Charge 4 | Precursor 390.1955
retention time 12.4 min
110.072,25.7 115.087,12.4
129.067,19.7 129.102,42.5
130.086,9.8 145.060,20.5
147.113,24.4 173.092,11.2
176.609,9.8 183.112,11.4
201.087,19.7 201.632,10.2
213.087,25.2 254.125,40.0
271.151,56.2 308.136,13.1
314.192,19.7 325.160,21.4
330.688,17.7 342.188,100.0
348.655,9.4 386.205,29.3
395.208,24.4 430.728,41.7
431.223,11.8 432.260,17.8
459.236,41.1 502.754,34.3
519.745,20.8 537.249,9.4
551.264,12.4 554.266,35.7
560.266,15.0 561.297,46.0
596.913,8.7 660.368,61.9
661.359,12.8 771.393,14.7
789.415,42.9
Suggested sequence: NRAPDSGAEVEREK
How sure: almost certain
Modified residues: none
Chemical formula: C62H104N22O25
Monoisotopic mass: 1556.7543 Da
Error: -0.9 ppm
Explained intensity: 85%
Protein match: Microtubule-associated protein 1A (Map1a, Q9QYR6)
Taxon: Mus musculus
Neutral mass: 1556.753 Da
Order taken from the database: N1-R2, R12-E13
Peak annotations: 129.067 is internal GA; 129.102 is y1-18; 130.086 is y1-17; 145.060 is internal SG; 147.113 is y1; 173.092 is internal AE-28; 201.087 is internal AE; 213.087 is internal PD; 254.125 is b2-17; 271.151 is b2; 314.192 is a3; 325.160 is b3-17; 330.688 is y5(2+); 342.188 is b3; 386.205 is y6-18(2+); 395.208 is y6(2+); 430.728 is y7(2+); 432.260 is y3; 459.236 is y8(2+); 502.754 is y9(2+); 537.249 is b5-17; 551.264 is y10-18(2+); 554.266 is b5; 560.266 is y10(2+); 561.297 is y4; 660.368 is y5; 771.393 is y6-18; 789.415 is y6

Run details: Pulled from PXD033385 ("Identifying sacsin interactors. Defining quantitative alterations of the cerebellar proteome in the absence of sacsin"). The study's record names Homo sapiens and Mus musculus. Sample details: strain: C57BL/6; material: cerebellum; genotype: wild type; extract: whole tissue lysate (8 M urea); method: Orbitrap Exploris 480. Proteolytic enzyme: trypsin. Spectra were acquired by HCD fragmentation.